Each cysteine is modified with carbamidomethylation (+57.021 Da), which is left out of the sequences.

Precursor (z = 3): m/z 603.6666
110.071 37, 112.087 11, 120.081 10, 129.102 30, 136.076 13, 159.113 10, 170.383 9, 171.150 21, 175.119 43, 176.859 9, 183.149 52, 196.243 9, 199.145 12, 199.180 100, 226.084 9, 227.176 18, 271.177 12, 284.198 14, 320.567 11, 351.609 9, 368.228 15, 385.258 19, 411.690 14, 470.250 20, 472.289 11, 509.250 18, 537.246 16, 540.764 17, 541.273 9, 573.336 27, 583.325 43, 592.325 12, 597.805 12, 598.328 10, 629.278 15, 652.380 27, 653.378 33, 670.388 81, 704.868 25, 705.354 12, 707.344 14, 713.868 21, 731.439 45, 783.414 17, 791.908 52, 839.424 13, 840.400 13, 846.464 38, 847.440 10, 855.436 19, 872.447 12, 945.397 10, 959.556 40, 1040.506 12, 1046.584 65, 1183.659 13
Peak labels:
* 175.119 = y1 +R
* 731.439 = y7
* 846.464 = y8 +D
* 959.556 = y9 +I
* 1046.584 = y10 +S
* 1183.659 = y11 +H
* 592.325 = y11^2
* 713.868 = y14^2 +EGG
* 791.908 = y16^2 +GV
* 227.176 = b2 +LI
* 284.198 = b3 +G
* 271.177 = y2-17
* 583.325 = y11-18^2
* 704.868 = y14-18^2
* 705.354 = y14-17^2
* 783.414 = y16-17^2
* 199.180 = a2
* 110.071 = imm H
* 112.087 = imm R-17
Best hit: LIGVEGGHSIDSSLGVLR, very strong, 99%
Elemental formula: C78H133N23O26
Error: -0.7 ppm
Bonds covered: 9 of 17
From protein: Dipeptidase 1 (DPEP1, P16444)
Observed mass: 1807.978 Da
Termini: one end was not made by the enzyme
Order not fixed by the main ion series: E5-G7, S12-L17

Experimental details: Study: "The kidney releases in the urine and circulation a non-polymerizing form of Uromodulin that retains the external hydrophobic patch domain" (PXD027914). Material from Homo sapiens was analysed. Recorded for this sample: material: urine; method: Orbitrap Exploris 480, FAIMS 3 compensation voltages, 180 min gradient. Digestion was done with trypsin. Spectra were acquired by HCD fragmentation.